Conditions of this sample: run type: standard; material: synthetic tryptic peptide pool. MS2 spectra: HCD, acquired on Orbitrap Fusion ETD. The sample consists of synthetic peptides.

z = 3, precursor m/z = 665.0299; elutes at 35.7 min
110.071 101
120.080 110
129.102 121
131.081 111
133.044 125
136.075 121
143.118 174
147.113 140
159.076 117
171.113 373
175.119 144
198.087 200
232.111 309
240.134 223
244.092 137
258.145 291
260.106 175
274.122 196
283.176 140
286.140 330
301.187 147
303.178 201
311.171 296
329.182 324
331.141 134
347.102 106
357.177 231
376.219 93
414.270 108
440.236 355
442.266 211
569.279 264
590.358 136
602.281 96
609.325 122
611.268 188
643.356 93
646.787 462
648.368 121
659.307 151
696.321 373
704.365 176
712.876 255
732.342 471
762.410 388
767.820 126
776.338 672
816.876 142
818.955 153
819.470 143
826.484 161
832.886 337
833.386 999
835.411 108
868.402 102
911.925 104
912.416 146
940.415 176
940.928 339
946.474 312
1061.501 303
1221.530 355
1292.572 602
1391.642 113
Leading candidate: LGDALVENNQLHVTLTQK
Probability: 99%
Chemical formula: C86H145N25O29
Bond coverage: 8 of 17
Neutral mass: 1992.068 Da
Residues whose order the peaks leave open: L1-G2, E7-L11, H12-L15, T16-Q17
Annotated peaks:
110.071 101 imm(H)
120.080 110 ?
129.102 121 y1-H2O
131.081 111 ?
133.044 125 ?
136.075 121 ?
143.118 174 a2
147.113 140 y1
159.076 117 ?
171.113 373 b2
175.119 144 ?
198.087 200 ?
232.111 309 ?
240.134 223 ?
244.092 137 int(GDA)
258.145 291 a3
260.106 175 ?
274.122 196 ?
283.176 140 ?
286.140 330 b3
301.187 147 ?
303.178 201 ?
311.171 296 ?
329.182 324 a4
331.141 134 ?
347.102 106 ?
357.177 231 b4
376.219 93 y3
414.270 108 ?
440.236 355 ?
442.266 211 ?
569.279 264 ?
590.358 136 ?
602.281 96 ?
609.325 122 ?
611.268 188 ?
643.356 93 ?
646.787 462 ?
648.368 121 ?
659.307 151 ?
696.321 373 ?
704.365 176 y12-NH3²⁺
712.876 255 y12²⁺
732.342 471 ?
762.410 388 y13²⁺
767.820 126 ?
776.338 672 ?
816.876 142 ?
818.955 153 y14²⁺
819.470 143 y14²⁺ M+1
826.484 161 y7
832.886 337 ?
833.386 999 ?
835.411 108 ?
868.402 102 ?
911.925 104 ?
912.416 146 ?
940.415 176 ?
940.928 339 ?
946.474 312 ?
1061.501 303 ?
1221.530 355 ?
1292.572 602 ?
1391.642 113 ?